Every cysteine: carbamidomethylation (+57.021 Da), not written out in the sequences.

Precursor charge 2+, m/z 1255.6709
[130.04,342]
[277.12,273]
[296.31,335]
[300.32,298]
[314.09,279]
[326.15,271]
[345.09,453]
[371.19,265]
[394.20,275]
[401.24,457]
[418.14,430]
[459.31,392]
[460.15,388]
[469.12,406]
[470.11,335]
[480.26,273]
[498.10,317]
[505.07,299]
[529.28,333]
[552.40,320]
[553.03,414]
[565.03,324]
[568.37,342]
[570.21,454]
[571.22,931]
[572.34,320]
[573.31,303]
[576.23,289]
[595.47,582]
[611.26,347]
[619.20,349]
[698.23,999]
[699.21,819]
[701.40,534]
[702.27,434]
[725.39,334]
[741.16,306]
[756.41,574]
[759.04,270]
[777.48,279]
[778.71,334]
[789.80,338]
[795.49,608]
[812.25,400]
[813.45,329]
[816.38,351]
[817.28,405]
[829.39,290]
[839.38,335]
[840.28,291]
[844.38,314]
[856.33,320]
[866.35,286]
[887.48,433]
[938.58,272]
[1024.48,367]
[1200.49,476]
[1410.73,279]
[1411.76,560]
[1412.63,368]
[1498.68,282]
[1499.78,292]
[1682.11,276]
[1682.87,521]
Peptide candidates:
1) QDQDTQIALSPLISLADEIAQIK	0.90
Modified residues: none
Monoisotopic mass: 2509.3275 Da
Explained intensity: 25%
Backbone bonds with an ion: 7 of 22
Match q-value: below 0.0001
Protein: phosphoglucomutase (alpha-D-glucose-1,6-bisphosphate-dependent) (Tery_1084, Q116X2)
Species: Trichodesmium erythraeum
Neutral mass: 2509.327 Da
Residues the ladder does not order: Q1-I7, A8-S10, P11-L12, I13-L15, E18-I19, A20-K23
Identified fragments: 371.19: y3-NH3, 459.31: y4, 469.12: b4-H2O, 570.21: b5-H2O, 571.22: b5-NH3, 698.23: b6-H2O, 701.40: y6, 816.38: y7, 829.39: b7, 887.48: y8, 1200.49: y11, 1410.73: y13, 1682.11: y16

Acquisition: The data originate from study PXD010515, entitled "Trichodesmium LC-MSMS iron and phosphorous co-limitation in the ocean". The sample was taken from Trichodesmium erythraeum IMS101. Peptides were generated by digestion with trypsin. MS used: Orbitrap Fusion. Low-resolution MS/MS; allow 0.5 m/z on fragment masses.